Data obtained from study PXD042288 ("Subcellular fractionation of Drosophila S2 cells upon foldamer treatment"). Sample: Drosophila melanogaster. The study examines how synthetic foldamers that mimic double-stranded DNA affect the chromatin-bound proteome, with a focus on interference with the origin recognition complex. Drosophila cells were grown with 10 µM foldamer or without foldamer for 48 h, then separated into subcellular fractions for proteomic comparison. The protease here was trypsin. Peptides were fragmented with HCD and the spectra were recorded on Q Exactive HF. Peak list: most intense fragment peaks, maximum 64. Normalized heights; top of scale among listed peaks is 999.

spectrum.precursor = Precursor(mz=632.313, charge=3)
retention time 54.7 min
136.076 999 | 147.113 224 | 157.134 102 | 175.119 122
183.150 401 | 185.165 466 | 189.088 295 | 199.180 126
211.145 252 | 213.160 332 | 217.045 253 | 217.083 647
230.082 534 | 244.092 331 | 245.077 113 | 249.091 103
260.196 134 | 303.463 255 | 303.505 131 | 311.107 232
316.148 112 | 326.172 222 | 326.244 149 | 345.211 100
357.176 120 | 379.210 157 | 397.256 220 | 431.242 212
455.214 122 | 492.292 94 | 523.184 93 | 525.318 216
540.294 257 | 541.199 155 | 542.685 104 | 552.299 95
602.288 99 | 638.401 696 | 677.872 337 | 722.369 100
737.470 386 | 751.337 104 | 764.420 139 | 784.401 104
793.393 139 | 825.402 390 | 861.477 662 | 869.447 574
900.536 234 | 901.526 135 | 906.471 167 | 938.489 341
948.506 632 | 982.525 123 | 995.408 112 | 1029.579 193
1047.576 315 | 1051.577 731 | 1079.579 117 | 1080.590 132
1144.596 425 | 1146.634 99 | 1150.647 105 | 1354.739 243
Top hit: YM(ox)TEPIDEYVIQHLK [99%]
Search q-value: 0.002 | Organism: Drosophila melanogaster | Observed mass: 1893.917 Da | Termini: one end was not made by the enzyme
Annotated peaks:
147.113,y1
260.196,y2
397.256,y3
525.318,y4
638.401,y5
737.470,y6
900.536,y7
1029.579,y8
1144.596,y9
1354.739,y11
677.872,y11++
311.107,b2
541.199,b4
751.337,b6
995.408,b8
784.401,y13-NH3++
523.184,b4-H2O
326.172,int. PID
379.210,int. IQH
455.214,int. EPID
492.292,int. IQHL
136.076,Imm-Y